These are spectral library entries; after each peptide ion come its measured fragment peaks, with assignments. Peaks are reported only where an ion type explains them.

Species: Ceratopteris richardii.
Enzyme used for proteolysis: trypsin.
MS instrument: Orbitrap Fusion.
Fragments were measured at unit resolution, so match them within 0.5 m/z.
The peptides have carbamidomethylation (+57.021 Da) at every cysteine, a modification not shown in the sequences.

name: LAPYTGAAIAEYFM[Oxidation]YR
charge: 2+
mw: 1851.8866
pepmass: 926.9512
mz: [485.2, 632.3, 656.3, 674.3, 675.3, 727.3, 745.4, 746.4, 795.3, 796.4, 835.1, 840.5, 841.4, 858.5, 859.5, 911.4, 995.4, 996.4, 1058.4, 1059.5, 1108.5, 1109.5, 1179.5, 1180.5, 1221.6, 1250.5, 1307.7, 1308.6, 1408.6, 1409.6]
int: [331, 690, 197, 696, 180, 375, 883, 204, 834, 479, 10000, 385, 214, 1355, 506, 292, 2676, 1396, 536, 206, 1290, 795, 851, 523, 345, 250, 980, 584, 463, 327]
annotation: ["y3", "y4", "b7-18", "b7", "b7 M+1", "b8-18", "b8", "b8 M+1", "y5", "y5 M+1", "y14^2+", "b9-18", "b9-18 M+1", "b9", "b9 M+1", "b10-18", "y7", "y7 M+1", "b11", "b11 M+1", "y8", "y8 M+1", "y9", "y9 M+1", "b12", "y10", "y11", "y11 M+1", "y12", "y12 M+1"]
Estimated confidence: confident, 99%

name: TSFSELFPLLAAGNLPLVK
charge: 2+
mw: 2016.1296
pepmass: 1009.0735
mz: [456.3, 457.4, 647.3, 665.4, 740.5, 741.5, 784.4, 794.4, 795.3, 811.5, 812.5, 813.4, 882.6, 883.5, 1108.6, 1117.7, 1135.8, 1136.6, 1205.7, 1277.6, 1352.7, 1561.8, 1562.8, 1870.9, 1872.0]
int: [3330, 800, 568, 1177, 1852, 645, 547, 2568, 1398, 1719, 3145, 1155, 2522, 1482, 379, 427, 1107, 388, 10000, 677, 2776, 3398, 2864, 1289, 1048]
annotation: ["y4", "y4 M+1", "b6-18", "b6", "y7", "y7 M+1", "a7", "b7-18", "b7-18 M+1", "y8", "b7", "b7 M+1", "y9", "y9 M+1", "y11", "b10-18", "b10", "b10 M+1", "y12", "b12", "y13", "b15", "b15 M+1", "b18", "b18 M+1"]
Estimated confidence: confident, 99%

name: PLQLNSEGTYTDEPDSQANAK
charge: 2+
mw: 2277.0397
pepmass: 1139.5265
mz: [339.4, 618.5, 765.4, 782.5, 830.4, 831.4, 923.5, 959.5, 1034.7, 1074.6, 1085.4, 1175.6, 1319.5, 1320.4, 1338.5, 1339.6, 1430.6, 1431.4, 1439.5, 1496.4, 1625.5, 1712.8, 1713.8, 1939.7]
int: [2549, 2052, 2363, 5745, 10000, 4215, 2011, 3617, 4603, 3405, 4405, 9723, 4394, 3861, 4024, 3878, 4043, 2216, 5788, 7538, 3587, 2355, 2484, 3440]
annotation: ["b3", "y6", "b7-17", "b7", "y8", "y8 M+1", "b9-17", "y9", "y19^2+", "y10", "b10-18", "y11", "b12", "b12 M+1", "y12", "y12 M+1", "b13-18", "b13-18 M+1", "y13", "y14", "y15", "y16", "y16 M+1", "y18"]
Estimated confidence: confident, 99%

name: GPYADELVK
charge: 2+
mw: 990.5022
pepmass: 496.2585
mz: [155.0, 246.2, 290.1, 318.1, 389.1, 390.1, 419.3, 467.8, 487.0, 603.3, 604.2, 674.4, 675.4, 746.4, 747.3, 827.4, 837.3, 838.4, 845.3, 846.4]
int: [630, 476, 844, 2710, 1812, 327, 4712, 1719, 4375, 4773, 1069, 10000, 2322, 523, 294, 380, 7856, 4158, 2688, 1268]
annotation: ["b2", "y2", "a3", "b3", "b4", "b4 M+1", "y7^2+", "y8^2+", "p-18^2+", "y5", "y5 M+1", "y6", "y6 M+1", "b7", "b7 M+1", "b8-18", "y7", "y7 M+1", "b8", "b8 M+1"]
Estimated confidence: confident, 99%